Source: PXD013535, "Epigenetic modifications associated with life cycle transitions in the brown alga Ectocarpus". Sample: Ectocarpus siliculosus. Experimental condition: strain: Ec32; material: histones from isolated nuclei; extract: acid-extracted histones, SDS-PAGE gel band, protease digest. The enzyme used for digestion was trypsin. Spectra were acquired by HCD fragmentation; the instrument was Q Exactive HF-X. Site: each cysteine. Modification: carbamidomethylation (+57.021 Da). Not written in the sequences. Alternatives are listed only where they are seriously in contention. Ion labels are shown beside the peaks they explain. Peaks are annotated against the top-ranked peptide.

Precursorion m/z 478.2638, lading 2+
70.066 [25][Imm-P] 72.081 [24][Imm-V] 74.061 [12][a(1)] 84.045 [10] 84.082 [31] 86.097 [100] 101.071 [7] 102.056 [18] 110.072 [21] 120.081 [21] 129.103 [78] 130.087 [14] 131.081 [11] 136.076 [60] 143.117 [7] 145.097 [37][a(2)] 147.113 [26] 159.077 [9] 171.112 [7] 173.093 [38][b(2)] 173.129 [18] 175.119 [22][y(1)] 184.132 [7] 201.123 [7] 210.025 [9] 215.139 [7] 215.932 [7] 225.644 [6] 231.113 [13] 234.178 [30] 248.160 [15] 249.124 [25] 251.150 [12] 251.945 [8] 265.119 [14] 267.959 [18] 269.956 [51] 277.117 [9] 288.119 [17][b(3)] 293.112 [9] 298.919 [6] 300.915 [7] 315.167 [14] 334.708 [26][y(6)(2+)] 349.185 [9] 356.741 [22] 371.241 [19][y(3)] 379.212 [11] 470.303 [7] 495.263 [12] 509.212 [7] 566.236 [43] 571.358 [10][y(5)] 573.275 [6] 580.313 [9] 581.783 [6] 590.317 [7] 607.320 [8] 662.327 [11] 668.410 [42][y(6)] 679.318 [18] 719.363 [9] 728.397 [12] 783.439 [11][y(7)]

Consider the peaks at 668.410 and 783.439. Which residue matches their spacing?
The residue mass of aspartate (D) is 115.027, which matches the gap of 115.029.

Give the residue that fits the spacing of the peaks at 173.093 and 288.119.
Gap 115.026: aspartate (D), residue mass 115.027.

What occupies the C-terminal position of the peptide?
The residue is arginine (R).

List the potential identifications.
* TADPTVPVR (99%)

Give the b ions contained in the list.
b2 and b3.

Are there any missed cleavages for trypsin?
No missed cleavages.